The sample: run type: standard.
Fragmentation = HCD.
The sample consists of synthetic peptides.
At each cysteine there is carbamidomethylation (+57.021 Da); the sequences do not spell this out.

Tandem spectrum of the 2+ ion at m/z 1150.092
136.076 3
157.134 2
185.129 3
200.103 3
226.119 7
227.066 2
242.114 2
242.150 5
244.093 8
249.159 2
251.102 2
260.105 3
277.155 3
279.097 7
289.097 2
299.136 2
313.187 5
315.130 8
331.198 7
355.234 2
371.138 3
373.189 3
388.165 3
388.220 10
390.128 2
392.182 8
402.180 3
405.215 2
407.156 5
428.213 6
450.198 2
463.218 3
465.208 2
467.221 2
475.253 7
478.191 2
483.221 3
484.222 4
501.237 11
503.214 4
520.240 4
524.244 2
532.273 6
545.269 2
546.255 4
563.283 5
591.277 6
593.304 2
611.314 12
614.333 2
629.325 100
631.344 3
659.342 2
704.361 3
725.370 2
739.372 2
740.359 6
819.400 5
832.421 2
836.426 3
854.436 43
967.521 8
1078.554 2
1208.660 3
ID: LAQDYLQCVLQIPQPGSGPSK (prob. 99%)
Mods: only the fixed ones; Theoretical neutral mass: 2298.1678 Da; Share of listed intensity explained: 86%; Cleavages seen: 14 of 20; Observed mass: 2298.169 Da
Fragment matches:
136.076  immonium Y
157.134  a2
185.129  b2
200.103  AQ internal
226.119  PQ internal
242.114  PGS internal
242.150  LQ internal
244.093  QD internal
249.159  YL-CO internal
251.102  DY-CO internal
260.105  CV internal
277.155  YL internal
279.097  DY internal
289.097  QC internal
299.136  PGSG internal
313.187  b3
315.130  AQD internal
331.198  y3
355.234  LQI internal
373.189  CVL internal
388.165  QCV internal
388.220  y4
392.182  DYL internal
402.180  LQC internal
405.215  YLQ internal
407.156  QDY internal
428.213  b4
475.253  y5
478.191  AQDY internal
483.221  PGSGPS internal
520.240  QDYL internal
524.244  PQPGSG internal
532.273  y6
563.283  a5
591.277  b5
611.314  y7-H2O
629.325  y7
704.361  b6
739.372  y8-H2O
740.359  y8-NH3
832.421  b7
836.426  y9-H2O
854.436  y9
967.521  y10
1078.554  y11-NH3
1208.660  y12